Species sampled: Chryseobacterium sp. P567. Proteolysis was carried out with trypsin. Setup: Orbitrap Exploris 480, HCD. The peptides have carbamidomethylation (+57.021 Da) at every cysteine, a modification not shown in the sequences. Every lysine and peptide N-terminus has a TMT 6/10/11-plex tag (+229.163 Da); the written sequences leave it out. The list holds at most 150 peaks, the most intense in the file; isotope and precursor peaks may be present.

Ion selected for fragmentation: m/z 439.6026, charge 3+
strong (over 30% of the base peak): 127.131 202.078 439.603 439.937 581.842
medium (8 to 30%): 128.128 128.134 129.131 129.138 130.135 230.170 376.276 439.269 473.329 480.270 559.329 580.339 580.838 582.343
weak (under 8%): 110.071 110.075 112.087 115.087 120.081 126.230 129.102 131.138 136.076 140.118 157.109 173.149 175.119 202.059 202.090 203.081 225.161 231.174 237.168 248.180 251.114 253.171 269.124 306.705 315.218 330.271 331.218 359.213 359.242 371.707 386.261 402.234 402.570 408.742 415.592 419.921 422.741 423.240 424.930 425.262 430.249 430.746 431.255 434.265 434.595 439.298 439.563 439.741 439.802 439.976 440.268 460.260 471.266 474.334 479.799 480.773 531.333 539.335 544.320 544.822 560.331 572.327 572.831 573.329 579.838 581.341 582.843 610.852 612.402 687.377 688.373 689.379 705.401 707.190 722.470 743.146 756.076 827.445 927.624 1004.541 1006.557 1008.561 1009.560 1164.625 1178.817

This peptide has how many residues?
The peptide has 7 residues.

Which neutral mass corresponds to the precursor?
1315.786 Da, obtained as 3 × (m/z − 1.00728).

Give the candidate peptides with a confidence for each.
ETVERPK
Reliability: 0.98
Also possible: none in contention

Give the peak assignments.
112.087 (imm R-NH3), 127.131 (reporter ion), 128.128 (reporter ion), 128.134 (reporter ion), 129.131 (reporter ion), 129.138 (reporter ion), 130.135 (reporter ion), 131.138 (reporter ion), 230.170 (cleaved tag), 231.174 (cleaved tag 13C), 237.168 (y2 2+), 306.705 (y3-NH3 2+), 315.218 (y3 2+), 331.218 (a1), 359.213 (b1), 376.276 (y1), 422.741 (b5 2+), 423.240 (b5 2+ 13C), 439.603 (prec 3+), 439.937 (prec 3+ 13C), 440.268 (prec 3+ 13C2), 460.260 (b2), 471.266 (b6 2+), 473.329 (y2), 474.334 (y2 13C), 479.799 (y6 2+), 531.333 (a3), 559.329 (b3), 560.331 (b3 13C), 612.402 (y3-NH3), 688.373 (b4), 689.379 (b4 13C), 827.445 (b5-NH3)

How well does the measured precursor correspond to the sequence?
From the calculated m/z, 439.6028, an error of -0.4 ppm follows.

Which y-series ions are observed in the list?
y1, y2, y3 and y6.

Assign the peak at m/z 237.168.
m/z 237.168 is identified as y2 2+, representing the last 2 residues (PK), charge 2+.